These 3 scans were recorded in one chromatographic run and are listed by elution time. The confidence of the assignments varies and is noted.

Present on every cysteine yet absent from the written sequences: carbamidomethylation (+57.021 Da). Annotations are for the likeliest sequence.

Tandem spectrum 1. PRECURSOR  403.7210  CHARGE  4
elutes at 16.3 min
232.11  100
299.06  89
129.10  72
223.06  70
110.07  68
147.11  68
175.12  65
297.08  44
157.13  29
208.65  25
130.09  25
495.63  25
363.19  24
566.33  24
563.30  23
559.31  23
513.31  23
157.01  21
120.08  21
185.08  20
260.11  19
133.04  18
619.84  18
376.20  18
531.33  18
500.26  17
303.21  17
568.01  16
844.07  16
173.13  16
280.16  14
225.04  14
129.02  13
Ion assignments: no assignments
Match: no reliable match

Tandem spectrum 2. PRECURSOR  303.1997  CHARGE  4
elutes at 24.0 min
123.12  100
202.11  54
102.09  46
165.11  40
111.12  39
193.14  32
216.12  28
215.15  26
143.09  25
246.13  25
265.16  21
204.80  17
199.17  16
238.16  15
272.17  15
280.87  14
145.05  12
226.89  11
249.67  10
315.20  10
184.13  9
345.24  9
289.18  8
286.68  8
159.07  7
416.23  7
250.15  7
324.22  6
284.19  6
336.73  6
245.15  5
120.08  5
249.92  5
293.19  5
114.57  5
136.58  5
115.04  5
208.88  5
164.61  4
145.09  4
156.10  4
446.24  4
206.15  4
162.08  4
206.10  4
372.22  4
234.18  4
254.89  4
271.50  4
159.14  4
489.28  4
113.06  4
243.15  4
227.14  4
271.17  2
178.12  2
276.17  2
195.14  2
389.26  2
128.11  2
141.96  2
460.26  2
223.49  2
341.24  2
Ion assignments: no assignments
Match: not identified

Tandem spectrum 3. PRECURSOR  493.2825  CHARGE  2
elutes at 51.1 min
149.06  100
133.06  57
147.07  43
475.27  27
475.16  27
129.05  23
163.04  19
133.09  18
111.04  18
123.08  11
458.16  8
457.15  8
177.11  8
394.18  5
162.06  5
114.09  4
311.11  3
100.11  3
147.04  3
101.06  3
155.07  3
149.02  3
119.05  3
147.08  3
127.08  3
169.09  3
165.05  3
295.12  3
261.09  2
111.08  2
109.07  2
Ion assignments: no assignments
Match: no peptide assigned

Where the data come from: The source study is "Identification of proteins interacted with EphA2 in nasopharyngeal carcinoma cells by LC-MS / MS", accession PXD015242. Species of origin: Homo sapiens. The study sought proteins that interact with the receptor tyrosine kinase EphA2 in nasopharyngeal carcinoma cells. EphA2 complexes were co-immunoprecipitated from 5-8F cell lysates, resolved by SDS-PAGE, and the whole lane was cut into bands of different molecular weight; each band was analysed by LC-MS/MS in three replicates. Sample details: strain: 5-8F nasopharyngeal carcinoma cell line; material: cell lysate; health: nasopharyngeal carcinoma; extract: anti-EphA2 co-immunoprecipitate, SDS-PAGE in-gel tryptic digest. The enzyme used for digestion was trypsin. Instrument used: Q Exactive. Fragmentation used: HCD.